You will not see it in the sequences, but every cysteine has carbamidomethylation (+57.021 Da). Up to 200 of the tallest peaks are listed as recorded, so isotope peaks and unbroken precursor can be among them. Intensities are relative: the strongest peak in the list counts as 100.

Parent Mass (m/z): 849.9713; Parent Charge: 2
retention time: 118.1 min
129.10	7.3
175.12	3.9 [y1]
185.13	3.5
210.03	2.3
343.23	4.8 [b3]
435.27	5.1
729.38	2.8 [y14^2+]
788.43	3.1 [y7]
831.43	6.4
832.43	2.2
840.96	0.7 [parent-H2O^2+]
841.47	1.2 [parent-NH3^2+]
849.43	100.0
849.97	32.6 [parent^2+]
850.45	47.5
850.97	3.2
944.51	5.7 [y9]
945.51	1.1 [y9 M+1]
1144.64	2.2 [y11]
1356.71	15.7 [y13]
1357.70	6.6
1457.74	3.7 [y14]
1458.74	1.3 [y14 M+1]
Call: KITPDTVGVGLTNEVR - 0.90
Modifications: none
Precursor mass error: -1.9 ppm
Explained intensity: 30%
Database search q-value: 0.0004
Precursor neutral mass: 1697.928 Da

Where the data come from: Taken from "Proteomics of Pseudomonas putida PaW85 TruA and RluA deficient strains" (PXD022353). In terms of species, the sample is from Pseudomonas putida KT2440. The sample: strain: PaW85 (KT2440 isogenic); material: whole cells; genotype: wild type; medium: M9 glucose + casamino acids; time: mid-log phase. Enzyme: trypsin. Measurements were performed with LTQ Orbitrap XL as the instrument.